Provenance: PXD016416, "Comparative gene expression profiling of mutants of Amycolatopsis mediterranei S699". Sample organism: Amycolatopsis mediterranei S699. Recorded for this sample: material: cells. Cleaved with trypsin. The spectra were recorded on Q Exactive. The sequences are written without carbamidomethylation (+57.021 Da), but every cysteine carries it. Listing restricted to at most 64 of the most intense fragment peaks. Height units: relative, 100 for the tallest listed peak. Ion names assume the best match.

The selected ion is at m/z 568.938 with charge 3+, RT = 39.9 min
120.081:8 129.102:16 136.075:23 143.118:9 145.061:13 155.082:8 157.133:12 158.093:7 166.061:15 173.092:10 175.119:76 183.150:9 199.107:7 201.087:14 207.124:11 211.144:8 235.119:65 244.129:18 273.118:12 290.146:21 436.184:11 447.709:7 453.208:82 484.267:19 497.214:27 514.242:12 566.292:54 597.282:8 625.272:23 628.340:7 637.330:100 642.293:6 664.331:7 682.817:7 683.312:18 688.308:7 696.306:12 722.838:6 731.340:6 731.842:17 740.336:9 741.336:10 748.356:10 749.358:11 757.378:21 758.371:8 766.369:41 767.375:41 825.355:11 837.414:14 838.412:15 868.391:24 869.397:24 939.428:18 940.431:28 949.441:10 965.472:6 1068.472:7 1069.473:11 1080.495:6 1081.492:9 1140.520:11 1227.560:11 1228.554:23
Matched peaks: y1 +R 175.119, y2 +D 290.146, y3 +Y 453.208, y4 +L 566.292, y5 +A 637.330, y6 +E 766.369, y7 +A 837.414, y8 +Q 965.472, y9 +D 1080.495, y10 +F 1227.560, y11++ +H 682.817, y12++ +P 731.340, b2 +SG 145.061, b3 +V 244.129, b7 740.336, b8 +Q 868.391, b9 +A 939.428, b10 +E 1068.472, y1-NH3 158.093, y2-NH3 273.118, y3-NH3 436.184, y6-H2O 748.356, int AE-CO 173.092, int AE 201.087, int PH-CO 207.124, int PH 235.119, int PHFD 497.214, int PHFDQ 625.272, int PHFDQA 696.306, imm(F) 120.081, imm(Y) 136.075, b8 isotope 869.397
Candidates: {"SGVPHFDQAEALYDR": "99%"}
PTMs: none
Monoisotopic mass: 1703.7903 Da
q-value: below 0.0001
Protein: Hydrolase (RAM_44560, A0A9R0UDR1)
Protein positions: 86-100
Stretches of unproven order: S1-G2